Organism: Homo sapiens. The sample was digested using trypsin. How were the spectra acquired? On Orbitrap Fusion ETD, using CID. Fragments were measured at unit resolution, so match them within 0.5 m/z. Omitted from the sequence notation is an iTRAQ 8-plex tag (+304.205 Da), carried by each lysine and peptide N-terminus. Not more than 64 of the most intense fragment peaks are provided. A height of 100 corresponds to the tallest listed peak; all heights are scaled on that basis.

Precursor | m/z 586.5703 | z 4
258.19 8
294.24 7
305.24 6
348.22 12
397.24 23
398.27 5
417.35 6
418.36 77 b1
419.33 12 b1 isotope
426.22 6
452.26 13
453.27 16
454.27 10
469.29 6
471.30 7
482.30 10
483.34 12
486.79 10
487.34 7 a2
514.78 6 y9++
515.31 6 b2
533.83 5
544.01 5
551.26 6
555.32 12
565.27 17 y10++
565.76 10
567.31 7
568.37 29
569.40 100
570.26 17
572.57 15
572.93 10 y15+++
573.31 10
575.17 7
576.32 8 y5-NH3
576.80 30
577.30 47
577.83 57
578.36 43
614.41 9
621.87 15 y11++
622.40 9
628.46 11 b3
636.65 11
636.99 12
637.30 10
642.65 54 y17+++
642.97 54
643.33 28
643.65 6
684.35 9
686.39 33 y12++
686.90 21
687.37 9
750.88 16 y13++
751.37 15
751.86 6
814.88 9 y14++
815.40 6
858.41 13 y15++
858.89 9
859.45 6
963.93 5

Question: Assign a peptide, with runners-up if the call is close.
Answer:
- IPLSQEEITLQGHAFEAR (prob. 99%)

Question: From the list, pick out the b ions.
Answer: b1, b2 and b3.

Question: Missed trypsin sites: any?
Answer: None were missed.

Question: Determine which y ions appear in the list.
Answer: y9, y10, y11, y12, y13, y14, y15 and y17.